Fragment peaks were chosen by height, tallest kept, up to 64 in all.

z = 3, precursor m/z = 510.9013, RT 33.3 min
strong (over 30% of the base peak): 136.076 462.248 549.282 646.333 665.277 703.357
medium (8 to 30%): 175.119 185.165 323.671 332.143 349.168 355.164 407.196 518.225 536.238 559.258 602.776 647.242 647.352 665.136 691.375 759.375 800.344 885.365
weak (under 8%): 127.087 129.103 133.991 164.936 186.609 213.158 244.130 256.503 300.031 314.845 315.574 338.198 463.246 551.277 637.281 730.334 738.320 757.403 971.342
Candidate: KDYEEYGPSIC(pam)R, 90%
Elemental formula: C66H99N17O23S; Calculated monoisotopic mass: 1529.6820 Da; Error: +0.0 ppm; Matched intensity: 71%; Cleavages seen: 10 of 11; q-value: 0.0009; Protein: Actin related protein 3B (Actr3b, A0ABK0LJX9); Position in protein: 442-453
Assigned peaks: 175.119 = y1 | 349.168 = y2 | 462.248 = y3 | 549.282 = y4 | 646.333 = y5 | 323.671 = y5^2+ | 703.357 = y6 | 244.130 = b2 | 407.196 = b3 | 536.238 = b4 | 665.277 = b5 | 885.365 = b7 | 332.143 = y2-NH3 | 518.225 = b4-H2O | 637.281 = a5 | 136.076 = Imm-Y

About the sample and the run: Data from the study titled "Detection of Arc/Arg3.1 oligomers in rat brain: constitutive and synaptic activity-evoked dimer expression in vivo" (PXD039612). The sample is from Rattus norvegicus. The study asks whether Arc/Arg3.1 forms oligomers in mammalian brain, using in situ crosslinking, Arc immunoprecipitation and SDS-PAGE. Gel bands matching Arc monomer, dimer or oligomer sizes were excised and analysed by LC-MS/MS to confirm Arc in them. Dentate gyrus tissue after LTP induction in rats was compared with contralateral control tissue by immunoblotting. Enzyme used for proteolysis: trypsin. Measured on Orbitrap Exploris 480 (HCD).